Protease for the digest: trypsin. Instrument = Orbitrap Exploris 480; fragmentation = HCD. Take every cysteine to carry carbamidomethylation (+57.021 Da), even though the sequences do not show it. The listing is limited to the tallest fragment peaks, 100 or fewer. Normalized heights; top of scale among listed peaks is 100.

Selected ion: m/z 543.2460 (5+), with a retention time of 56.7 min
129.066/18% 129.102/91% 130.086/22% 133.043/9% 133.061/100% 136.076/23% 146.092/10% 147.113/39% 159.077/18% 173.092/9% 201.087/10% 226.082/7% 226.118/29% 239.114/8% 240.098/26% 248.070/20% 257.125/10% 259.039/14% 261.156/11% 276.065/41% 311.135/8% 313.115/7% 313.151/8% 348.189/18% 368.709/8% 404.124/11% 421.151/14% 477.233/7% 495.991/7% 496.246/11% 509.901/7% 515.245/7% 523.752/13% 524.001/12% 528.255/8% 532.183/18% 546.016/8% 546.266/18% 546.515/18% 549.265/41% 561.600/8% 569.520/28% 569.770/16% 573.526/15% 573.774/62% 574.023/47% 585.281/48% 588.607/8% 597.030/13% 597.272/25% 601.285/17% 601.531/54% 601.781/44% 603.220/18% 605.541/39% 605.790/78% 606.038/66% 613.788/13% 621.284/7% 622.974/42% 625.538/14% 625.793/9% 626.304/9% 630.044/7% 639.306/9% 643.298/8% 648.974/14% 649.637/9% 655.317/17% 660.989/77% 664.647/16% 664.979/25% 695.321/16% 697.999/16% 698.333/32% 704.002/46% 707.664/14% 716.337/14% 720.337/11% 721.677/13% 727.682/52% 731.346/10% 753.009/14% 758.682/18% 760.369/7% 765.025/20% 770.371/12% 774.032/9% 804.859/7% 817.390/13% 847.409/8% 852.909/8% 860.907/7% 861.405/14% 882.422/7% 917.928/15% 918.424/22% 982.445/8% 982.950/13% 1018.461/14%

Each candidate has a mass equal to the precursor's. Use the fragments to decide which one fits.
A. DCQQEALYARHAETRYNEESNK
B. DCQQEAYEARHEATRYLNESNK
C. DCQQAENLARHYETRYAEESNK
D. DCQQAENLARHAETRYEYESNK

Option C, DCQQAENLARHYETRYAEESNK. b and y ions with a match: 13 for A, 11 for B, 19 for C and 16 for D.

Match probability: 0.99
Assignments:
* 129.102 = y_1-H2O
* 130.086 = y_1-NH3
* 133.043 = imm C(cam)
* 136.076 = imm Y
* 147.113 = y_1
* 248.070 = a_2
* 261.156 = y_2
* 276.065 = b_2
* 348.189 = y_3
* 404.124 = b_3
* 477.233 = y_4
* 532.183 = b_4
* 549.265 = y_9^2+
* 561.600 = y_13^3+
* 585.281 = y_14^3+
* 603.220 = b_5
* 613.788 = y_10^2+
* 622.974 = y_15^3+
* 660.989 = y_16^3+
* 695.321 = y_11^2+
* 704.002 = y_17^3+
* 727.682 = y_18^3+
* 770.371 = y_19^3+
* 1018.461 = b_16^2+